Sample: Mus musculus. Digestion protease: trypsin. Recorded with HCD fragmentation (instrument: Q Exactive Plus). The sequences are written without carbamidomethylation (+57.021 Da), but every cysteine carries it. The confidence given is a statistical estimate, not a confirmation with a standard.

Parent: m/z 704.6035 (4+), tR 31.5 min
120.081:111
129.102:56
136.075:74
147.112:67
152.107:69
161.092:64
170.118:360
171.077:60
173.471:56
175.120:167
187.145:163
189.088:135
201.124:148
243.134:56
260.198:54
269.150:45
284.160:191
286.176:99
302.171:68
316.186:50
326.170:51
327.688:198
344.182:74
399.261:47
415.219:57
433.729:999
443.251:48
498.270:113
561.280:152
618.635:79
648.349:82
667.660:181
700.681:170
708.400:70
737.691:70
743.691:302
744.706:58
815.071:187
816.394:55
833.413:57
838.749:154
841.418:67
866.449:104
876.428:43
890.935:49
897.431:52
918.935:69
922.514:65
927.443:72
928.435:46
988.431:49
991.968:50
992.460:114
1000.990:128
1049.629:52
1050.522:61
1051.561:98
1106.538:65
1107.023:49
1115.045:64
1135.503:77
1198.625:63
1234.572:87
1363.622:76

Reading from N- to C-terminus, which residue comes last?
Arginine [R].

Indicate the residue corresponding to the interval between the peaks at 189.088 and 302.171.
Observed 113.083, residue mass 113.084, matched to leucine or isoleucine (L/I).

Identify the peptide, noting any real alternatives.
TSLAK[+86.0368]EVFGDTLNESRDPDRPPER (strong, 90%)

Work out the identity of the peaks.
433.729 → y7++
743.691 → y19+++
327.688 → y5++
284.160 → b3-H2O
815.071 → y20+++
667.660 → y17+++
700.681 → y18+++
175.120 → y1
838.749 → y21+++
561.280 → y14+++
201.124 → internal SL
189.088 → b2
1000.990 → y17++
992.460 → y17-NH3++
498.270 → y4
120.081 → immonium F
866.449 → y7
286.176 → internal AK[+86.0368]
618.635 → y16+++
344.182 → internal K[+86.0368]E
927.443 → y16++
918.935 → y16-NH3++
302.171 → b3
841.418 → y14++
1106.538 → y19-NH3++
161.092 → a2
1115.045 → y19++
1050.522 → y18++
171.077 → b2-H2O
415.219 → internal AK[+86.0368]E
326.170 → internal K[+86.0368]E-H2O
316.186 → internal K[+86.0368]E-CO
991.968 → y17-H2O++
443.251 → internal K[+86.0368]EV
399.261 → internal LAK[+86.0368]
876.428 → y22+++

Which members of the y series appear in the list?
y1, y4, y5, y7, y14, y16, y17, y18, y19, y20, y21 and y22.

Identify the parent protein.
BTB/POZ domain-containing protein KCTD12 (Kctd12, Q6WVG3), residues 244 to 267.

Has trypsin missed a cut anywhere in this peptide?
1; cleavage was missed after R16.

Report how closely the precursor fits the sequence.
Calculated m/z: 704.6019; error: +2.3 ppm.